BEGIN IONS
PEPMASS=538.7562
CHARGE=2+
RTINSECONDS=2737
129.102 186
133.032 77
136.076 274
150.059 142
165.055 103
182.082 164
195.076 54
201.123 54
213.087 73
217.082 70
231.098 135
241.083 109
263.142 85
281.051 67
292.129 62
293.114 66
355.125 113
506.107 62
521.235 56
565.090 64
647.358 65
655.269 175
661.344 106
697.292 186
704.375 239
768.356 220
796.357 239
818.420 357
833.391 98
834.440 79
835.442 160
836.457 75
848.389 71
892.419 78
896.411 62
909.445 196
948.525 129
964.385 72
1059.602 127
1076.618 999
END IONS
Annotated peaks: 150.059: y1, 263.142: y2, 647.358: y5, 704.375: y6, 818.420: y7, 241.083: b2-H2O, 355.125: b3-H2O, 697.292: b6-H2O, 796.357: b7-H2O, 909.445: b8-H2O, 231.098: a2
Suggested sequence: EENGERVLM
Match confidence: confident, 99%
Modifications: none; Chemical formula: C43H73N13O17S; Calculated mass: 1075.4968 Da; Precursor mass error: +1.0 ppm; Intensity explained: 32%; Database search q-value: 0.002

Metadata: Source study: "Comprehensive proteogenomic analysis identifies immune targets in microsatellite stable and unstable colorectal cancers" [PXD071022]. Sample origin: Homo sapiens. Sample conditions: material: primary tumor tissue (colon); clinical group: colorectal signet ring cell carcinoma; extract: HLA class I peptides (W6/32 immunoprecipitation). Enzyme: none (no digestion step). Mass spectrometer: Orbitrap Ascend.